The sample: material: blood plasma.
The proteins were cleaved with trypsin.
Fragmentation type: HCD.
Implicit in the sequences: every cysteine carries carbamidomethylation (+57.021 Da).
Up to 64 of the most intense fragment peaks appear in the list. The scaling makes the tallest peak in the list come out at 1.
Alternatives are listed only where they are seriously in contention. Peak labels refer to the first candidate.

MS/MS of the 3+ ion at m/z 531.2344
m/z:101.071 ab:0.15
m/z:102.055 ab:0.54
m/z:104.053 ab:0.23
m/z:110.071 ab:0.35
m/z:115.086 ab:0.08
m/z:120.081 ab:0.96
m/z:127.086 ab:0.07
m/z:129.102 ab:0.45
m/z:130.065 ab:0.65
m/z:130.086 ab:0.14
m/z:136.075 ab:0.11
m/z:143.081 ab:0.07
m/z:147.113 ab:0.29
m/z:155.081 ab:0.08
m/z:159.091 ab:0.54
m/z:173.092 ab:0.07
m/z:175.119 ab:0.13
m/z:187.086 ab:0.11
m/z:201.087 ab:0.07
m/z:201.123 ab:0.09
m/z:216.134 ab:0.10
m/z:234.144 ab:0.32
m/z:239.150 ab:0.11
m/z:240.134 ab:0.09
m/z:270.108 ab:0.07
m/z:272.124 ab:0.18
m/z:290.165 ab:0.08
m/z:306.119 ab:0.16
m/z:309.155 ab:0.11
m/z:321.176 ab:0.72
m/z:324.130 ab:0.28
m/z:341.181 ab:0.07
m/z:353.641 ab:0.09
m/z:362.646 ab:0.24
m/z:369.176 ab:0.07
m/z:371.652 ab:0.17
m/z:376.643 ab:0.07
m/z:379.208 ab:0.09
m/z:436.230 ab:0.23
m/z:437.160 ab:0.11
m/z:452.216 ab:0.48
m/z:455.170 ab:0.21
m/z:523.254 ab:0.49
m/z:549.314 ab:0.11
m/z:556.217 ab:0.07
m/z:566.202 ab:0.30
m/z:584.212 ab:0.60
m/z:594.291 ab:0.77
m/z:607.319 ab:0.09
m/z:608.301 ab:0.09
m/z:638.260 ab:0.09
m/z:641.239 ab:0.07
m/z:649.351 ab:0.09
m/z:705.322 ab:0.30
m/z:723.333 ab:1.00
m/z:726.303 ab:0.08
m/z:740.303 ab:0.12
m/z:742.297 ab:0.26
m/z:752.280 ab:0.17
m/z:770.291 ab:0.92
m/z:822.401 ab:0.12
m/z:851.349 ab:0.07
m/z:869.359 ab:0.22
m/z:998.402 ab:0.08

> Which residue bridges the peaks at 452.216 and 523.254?
The residue matching the gap of 71.038 is alanine (A), residue mass 71.037.

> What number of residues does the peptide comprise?
Residue count: 14.

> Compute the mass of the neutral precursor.
1590.681 Da, calculated as (m/z − 1.00728) × 3.

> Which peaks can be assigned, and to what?
147.11 → y1 +K
234.14 → y2 +S
321.18 → y3 +S
452.22 → y4 +M
523.25 → y5 +A
594.29 → y6 +A
723.33 → y7 +E
822.40 → y8 +V
324.13 → b3 +EGH
455.17 → b4 +M
584.21 → b5 +E
770.29 → b6 +W
869.36 → b7 +V
998.40 → b8 +E
129.10 → y1-H2O
130.09 → y1-NH3
216.13 → y2-H2O
705.32 → y7-H2O
306.12 → b3-H2O
437.16 → b4-H2O
566.20 → b5-H2O
752.28 → b6-H2O
376.64 → b6-H2O^2+
851.35 → b7-H2O
102.06 → a1
556.22 → a5
742.30 → a6
115.09 → int(AA-CO)
143.08 → int(AA)
173.09 → int(EA-CO)
201.09 → int(EA)
272.12 → int(EAA)
104.05 → imm(M)
110.07 → imm(H)
159.09 → imm(W)

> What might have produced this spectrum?
* EGHMEWVEAAMSSK | confident

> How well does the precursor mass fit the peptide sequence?
A theoretical m/z of 531.2342 puts the error at +0.4 ppm.

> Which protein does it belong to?
Thyroxine-binding globulin (Serpina7, P61939), residues 277 to 290.